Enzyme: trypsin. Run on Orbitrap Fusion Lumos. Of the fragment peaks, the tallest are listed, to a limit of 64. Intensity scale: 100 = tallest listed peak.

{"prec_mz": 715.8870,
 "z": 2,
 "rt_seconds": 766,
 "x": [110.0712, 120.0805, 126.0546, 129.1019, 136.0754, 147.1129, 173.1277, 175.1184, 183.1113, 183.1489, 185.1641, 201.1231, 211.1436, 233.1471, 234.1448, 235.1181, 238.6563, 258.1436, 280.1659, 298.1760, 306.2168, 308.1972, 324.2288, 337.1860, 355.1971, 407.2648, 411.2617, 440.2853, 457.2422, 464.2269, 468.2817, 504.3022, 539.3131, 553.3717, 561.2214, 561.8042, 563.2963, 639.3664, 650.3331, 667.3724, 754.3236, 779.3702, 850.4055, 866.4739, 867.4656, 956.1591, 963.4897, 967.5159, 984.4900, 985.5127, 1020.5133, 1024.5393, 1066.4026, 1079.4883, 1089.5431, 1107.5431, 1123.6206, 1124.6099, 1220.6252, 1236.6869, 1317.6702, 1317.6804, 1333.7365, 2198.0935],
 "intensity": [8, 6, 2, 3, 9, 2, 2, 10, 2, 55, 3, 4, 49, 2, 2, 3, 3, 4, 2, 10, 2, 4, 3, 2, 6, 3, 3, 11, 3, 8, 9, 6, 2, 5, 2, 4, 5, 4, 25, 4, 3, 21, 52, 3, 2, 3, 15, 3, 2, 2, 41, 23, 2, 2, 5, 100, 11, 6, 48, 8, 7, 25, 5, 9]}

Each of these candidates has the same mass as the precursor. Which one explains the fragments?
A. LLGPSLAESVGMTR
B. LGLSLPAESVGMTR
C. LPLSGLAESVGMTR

Choose C, LPLSGLAESVGMTR. How many b and y ions does each candidate match? 9 for A, 7 for B and 15 for C.

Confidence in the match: 0.99
Matched peaks: 1107.5431 is y11, 183.1489 is a2, 850.4055 is y8, 211.1436 is b2, 1220.6252 is y12, 1020.5133 is y10, 650.3331 is y6, 1317.6804 is y13, 779.3702 is y7, 963.4897 is y9, 440.2853 is a5, 298.1760 is PLS internal, 175.1184 is y1, 468.2817 is b5, 464.2269 is y4, 355.1971 is PLSG internal, 1089.5431 is y11-H2O, 563.2963 is y5, 258.1436 is LSG internal, 201.1231 is LS internal, 411.2617 is b4, 324.2288 is b3, 173.1277 is LS-CO internal, 306.2168 is b3-H2O, 183.1113 is LS-H2O internal, 280.1659 is PLS-H2O internal